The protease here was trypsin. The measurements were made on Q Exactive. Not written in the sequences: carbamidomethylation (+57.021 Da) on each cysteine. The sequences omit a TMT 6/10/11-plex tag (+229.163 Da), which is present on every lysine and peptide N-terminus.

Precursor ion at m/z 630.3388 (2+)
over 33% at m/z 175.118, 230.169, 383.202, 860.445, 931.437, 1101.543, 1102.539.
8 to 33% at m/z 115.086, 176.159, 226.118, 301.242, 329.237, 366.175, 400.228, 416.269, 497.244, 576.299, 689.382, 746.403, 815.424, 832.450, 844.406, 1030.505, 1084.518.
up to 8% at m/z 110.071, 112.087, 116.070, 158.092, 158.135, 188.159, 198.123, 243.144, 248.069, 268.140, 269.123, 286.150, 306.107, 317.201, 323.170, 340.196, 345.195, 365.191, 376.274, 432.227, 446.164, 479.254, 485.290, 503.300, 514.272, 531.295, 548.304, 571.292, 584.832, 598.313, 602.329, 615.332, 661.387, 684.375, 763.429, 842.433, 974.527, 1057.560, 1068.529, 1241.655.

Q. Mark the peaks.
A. 112.087: R-NH3 immonium | 158.092: y1-NH3 | 175.118: y1 | 198.123: internal PQ-CO | 226.118: internal PQ | 230.169: tag ion | 248.069: internal SC | 269.123: internal GNP | 286.150: y5(2+) | 301.242: a1 | 329.237: b1 | 383.202: y3-NH3 | 400.228: y3 | 416.269: b2 | 497.244: y4-NH3 | 514.272: y4 | 548.304: a3 | 571.292: y5 | 576.299: b3 | 661.387: a4 | 684.375: y6 | 689.382: b4 | 746.403: b5 | 832.450: a6 | 842.433: b6-H2O | 844.406: y7 | 860.445: b6 | 931.437: y8 | 1068.529: b8-NH3

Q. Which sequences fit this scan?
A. {"VSCLGNPQR": "99%"}

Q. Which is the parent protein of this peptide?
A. H(+)-transporting two-sector ATPase (NEMVEDRAFT_v1g246966, A7SRN1), residues 390 to 398.

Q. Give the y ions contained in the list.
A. y1, y3, y4, y5, y6, y7 and y8.

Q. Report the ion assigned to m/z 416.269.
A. The peak at m/z 416.269 is b2: the first 2 residues (VS), charge 1+.

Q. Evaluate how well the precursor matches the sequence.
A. That is an error of -1.9 ppm, since the calculated m/z is 630.3400.